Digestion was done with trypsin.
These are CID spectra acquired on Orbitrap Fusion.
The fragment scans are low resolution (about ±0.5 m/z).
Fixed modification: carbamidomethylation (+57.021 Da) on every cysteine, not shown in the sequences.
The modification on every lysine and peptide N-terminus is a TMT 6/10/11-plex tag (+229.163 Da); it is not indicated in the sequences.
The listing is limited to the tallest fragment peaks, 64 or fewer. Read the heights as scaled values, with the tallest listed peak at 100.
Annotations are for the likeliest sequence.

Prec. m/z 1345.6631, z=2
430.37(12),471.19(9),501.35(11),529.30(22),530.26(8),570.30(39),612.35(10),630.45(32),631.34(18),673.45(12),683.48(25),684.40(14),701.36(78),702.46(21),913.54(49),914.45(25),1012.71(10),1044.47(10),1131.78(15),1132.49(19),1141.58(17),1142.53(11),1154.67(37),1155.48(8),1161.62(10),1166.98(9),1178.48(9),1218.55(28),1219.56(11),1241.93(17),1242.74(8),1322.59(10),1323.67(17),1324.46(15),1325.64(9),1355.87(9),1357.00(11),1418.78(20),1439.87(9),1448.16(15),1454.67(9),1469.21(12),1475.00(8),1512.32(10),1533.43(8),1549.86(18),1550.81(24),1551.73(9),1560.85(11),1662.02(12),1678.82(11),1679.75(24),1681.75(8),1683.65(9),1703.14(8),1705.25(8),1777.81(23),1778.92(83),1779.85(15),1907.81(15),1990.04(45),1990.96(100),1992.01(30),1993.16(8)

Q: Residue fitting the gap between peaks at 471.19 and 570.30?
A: The gap amounts to 99.11; the matching residue is valine (V) at residue mass 99.07.

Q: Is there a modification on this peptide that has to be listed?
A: No modification to report.

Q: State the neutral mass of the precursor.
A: 2689.312 Da [(m/z − 1.00728) × 2].

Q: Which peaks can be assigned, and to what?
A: y4+ (471.19); y5+ +V (570.30); y9+ (1044.47); y11+ +SS (1218.55); y13+ +SL (1418.78); y14+ +M (1549.86); y15+ +E (1678.82); y18+ +PDV (1990.04); b2+ +AE (430.37); b3+ +V (529.30); b4+ +T (630.45); b5+ +A (701.36); b9+ (1141.58); b4-H2O+ (612.35); b5-H2O+ (683.48); b12-H2O+ (1454.67); a3+ (501.35); a5+ (673.45); y8+ or b7+ (913.54); y16+ or b15+ (1777.81); b3+ iso1 (530.26); b5-H2O+ iso1 (684.40); b5+ iso1 (702.46); b9+ iso1 (1142.53); y11+ iso1 (1219.56)

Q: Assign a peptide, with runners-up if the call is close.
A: AEVTAPDVEMSLSSMEVDVQAPR, very strong, 99%

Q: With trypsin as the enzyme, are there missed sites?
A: No site was missed.

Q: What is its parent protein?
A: Protein AHNAK2 (AHNAK2, Q8IVF2), residues 2600 to 2622.